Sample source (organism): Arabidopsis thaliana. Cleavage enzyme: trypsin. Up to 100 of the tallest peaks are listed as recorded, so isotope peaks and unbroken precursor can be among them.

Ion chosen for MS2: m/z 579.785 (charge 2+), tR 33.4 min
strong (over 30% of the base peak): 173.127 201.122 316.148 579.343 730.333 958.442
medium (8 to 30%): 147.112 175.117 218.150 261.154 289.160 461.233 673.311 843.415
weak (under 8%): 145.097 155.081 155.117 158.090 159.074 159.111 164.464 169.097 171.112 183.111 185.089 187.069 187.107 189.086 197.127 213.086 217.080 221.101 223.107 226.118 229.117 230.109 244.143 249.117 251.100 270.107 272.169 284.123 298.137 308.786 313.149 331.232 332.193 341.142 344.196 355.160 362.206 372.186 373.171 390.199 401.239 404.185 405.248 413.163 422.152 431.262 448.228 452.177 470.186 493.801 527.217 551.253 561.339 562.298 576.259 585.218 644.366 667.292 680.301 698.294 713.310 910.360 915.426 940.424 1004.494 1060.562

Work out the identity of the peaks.
147.11 = y1, 261.15 = y2, 390.20 = y3, 461.23 = y4, 576.26 = y5, 673.31 = y6, 730.33 = y7, 843.42 = y8, 958.44 = y9, 201.12 = b2, 316.15 = b3, 372.19 = y3-H2O, 373.17 = y3-NH3, 713.31 = y7-NH3, 940.42 = y9-H2O, 183.11 = b2-H2O, 298.14 = b3-H2O, 173.13 = a2, 155.08 = internal GP, 159.07 = internal DA-CO, 171.11 = internal IG, 187.07 = internal DA, 213.09 = internal PD, 229.12 = internal DI, 270.11 = internal GPD, 284.12 = internal PDA, 341.14 = internal GPDA, 413.16 = internal PDAE

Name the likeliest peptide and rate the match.
TVDIGPDAENK (high)

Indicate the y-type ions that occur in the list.
y1, y2, y3, y4, y5, y6, y7, y8 and y9.

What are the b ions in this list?
b2 and b3.